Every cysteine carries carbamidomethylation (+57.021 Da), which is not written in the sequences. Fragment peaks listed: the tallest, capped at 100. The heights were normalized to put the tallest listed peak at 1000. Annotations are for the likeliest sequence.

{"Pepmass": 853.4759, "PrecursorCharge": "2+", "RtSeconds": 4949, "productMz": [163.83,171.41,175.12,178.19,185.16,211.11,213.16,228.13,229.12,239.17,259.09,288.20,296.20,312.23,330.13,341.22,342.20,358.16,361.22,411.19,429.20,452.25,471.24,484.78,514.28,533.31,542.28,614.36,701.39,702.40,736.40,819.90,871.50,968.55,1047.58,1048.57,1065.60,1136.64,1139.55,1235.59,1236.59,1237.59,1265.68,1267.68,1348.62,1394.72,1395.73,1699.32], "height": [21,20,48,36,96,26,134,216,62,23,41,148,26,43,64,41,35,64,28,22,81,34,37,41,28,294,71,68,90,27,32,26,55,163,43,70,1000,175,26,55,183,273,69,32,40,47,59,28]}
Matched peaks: 175.12 = y1, 185.16 = a2, 211.11 = internal-VE-H2O, 213.16 = b2, 229.12 = internal-VE, 259.09 = internal-EE, 312.23 = b3, 330.13 = internal-EEA, 342.20 = internal-LVE, 358.16 = internal-VEE, 361.22 = y3, 429.20 = internal-VEEA, 452.25 = internal-PPGLS, 471.24 = internal-LVEE, 484.78 = y10++, 533.31 = y11++, 614.36 = y6, 701.39 = y7, 871.50 = y9, 968.55 = y10, 1048.57 = y11-NH3, 1065.60 = y11, 1136.64 = y12, 1265.68 = y13, 1394.72 = y14, 1395.73 = y14 13C
Best hit: VLVEEAPPGLSPGVSVR - very high, 99%
Modified residues: none; Chemical formula: C76H128N20O24; Theoretical neutral mass: 1704.9410 Da; Explained intensity: 67%; Protein: Phospholipid-transporting ATPase ABCA7 (ABCA7, Q8IZY2); Location: 794-810; Organism: Homo sapiens; Observed mass: 1704.937 Da; Stretches of unproven order: V1-L2, G9-L10, P12-V14, S15-V16

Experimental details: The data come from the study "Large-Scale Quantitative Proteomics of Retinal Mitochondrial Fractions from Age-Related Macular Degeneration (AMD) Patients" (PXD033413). The sample under study is from Homo sapiens. Sample details: material: retinal pigment epithelium, organelle-enriched fraction; clinical group: early AMD (Minnesota Grading System stage 2). Protein cleavage by trypsin. The spectra were recorded on Orbitrap Fusion Lumos.